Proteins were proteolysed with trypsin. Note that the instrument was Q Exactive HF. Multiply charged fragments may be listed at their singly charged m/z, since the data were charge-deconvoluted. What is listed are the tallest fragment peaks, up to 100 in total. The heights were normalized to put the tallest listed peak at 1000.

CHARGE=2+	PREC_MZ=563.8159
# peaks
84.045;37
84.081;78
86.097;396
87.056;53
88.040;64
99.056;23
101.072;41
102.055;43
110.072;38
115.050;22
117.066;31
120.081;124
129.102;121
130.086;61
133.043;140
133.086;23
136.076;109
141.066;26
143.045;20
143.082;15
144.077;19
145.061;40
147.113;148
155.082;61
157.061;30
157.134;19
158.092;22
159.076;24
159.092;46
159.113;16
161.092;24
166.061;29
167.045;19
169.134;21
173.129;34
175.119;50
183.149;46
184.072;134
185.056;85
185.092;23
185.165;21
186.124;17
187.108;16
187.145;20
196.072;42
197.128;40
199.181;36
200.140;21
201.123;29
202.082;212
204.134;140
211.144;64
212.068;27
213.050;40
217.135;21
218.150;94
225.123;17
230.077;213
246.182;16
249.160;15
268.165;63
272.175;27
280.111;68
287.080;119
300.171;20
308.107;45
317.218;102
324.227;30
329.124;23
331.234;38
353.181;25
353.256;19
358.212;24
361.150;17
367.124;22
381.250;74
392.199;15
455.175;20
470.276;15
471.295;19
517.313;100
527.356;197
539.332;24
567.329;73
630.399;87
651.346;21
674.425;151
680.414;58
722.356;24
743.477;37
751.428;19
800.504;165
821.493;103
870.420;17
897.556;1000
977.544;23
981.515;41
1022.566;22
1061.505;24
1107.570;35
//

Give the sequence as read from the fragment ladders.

For precursor m/z 563.8159 and charge 2+: neutral mass 1125.617 Da.

y ladder from the C-terminus, baseline water + proton = 19.018:
y1 147.113: +128.095 = K
y2 218.150: +71.037 = A
y3 331.234: +113.084 = L/I
y4 517.313: +186.079 = W
y5 630.399: +113.086 = L/I
y6 743.477: +113.078 = L/I
y7 800.504: +57.027 = G
y8 897.556: +97.052 = P
Subtracting the last y ion from MH+: 229.07 = a gap that could be D + N

From these steps alone: {229.07}PGLLWLAK. Leu and Ile weigh the same, so both are written L.

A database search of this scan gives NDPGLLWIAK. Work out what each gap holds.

229.07: ND, 229.070 by calculation
The peptide's calculated mass is 1125.618 Da.

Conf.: 99%
Explained peaks:
84.081  imm. K-NH3
86.097  imm. L/I
87.056  a1
88.040  imm. D
129.102  y1-H2O
130.086  y1-NH3
147.113  y1
155.082  int PG
159.092  imm. W
200.140  y2-H2O
201.123  y2-NH3
202.082  a2
212.068  b2-H2O
213.050  b2-NH3
218.150  y2
230.077  b2
268.165  int PGL
272.175  int LW-CO
300.171  int LW
331.234  y3
367.124  b4-NH3
381.250  int PGLL
470.276  int GLLW
517.313  y4
567.329  int PGLLW
630.399  y5
680.414  int PGLLWI
743.477  y6
800.504  y7
897.556  y8